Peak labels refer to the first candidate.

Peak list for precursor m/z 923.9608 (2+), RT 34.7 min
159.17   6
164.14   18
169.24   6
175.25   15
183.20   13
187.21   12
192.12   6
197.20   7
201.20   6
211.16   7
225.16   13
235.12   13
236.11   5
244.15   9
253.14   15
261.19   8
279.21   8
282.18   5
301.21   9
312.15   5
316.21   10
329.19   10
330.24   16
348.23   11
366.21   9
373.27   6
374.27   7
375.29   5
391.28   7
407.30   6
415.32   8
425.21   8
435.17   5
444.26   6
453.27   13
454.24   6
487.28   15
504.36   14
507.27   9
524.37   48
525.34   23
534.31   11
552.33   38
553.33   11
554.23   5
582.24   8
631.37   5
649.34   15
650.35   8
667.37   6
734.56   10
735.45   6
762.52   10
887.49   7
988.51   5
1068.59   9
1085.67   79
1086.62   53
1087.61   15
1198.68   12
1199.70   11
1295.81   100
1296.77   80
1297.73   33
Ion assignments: y1+ +R = 175.25, y3+ +TM = 407.30, y4+ +P = 504.36, y5+ +Y = 667.37, y7+ +GY = 887.49, y8+ +T = 988.51, y9+ +P = 1085.67, y10+ +I = 1198.68, y11+ +P = 1295.81, b2+ +VS = 187.21, b4+ +LD = 415.32, b5+ +H = 552.33, b6+ +P = 649.34, b7+ +I = 762.52, y4-NH3+ = 487.28, y9-NH3+ = 1068.59, b2-H2O+ = 169.24, b3-H2O+ = 282.18, b5-H2O+ = 534.31, b6-H2O+ = 631.37, a2+ = 159.17, a5+ = 524.37, a7+ = 734.56, b5+ isotope = 553.33, y9+ isotope = 1086.62, y10+ isotope = 1199.70, y11+ isotope = 1296.77
Best hit: VSLDHPIPTGYYPTMR
How sure: 0.99
Alternative assignments: nothing close
Modifications: none; Calculated mass: 1845.9084 Da; Explained intensity: 62%; Precursor neutral mass: 1845.907 Da

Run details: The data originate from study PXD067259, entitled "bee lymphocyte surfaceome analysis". The biological source of the sample is Apis mellifera. Sample details: material: hemocytes; extract: cell-surface tryptic shaving peptides. Digestion of the proteins employed trypsin. Spectra were acquired by HCD fragmentation; the instrument was Orbitrap Exploris 240. The fragment scans are low resolution (about ±0.5 m/z).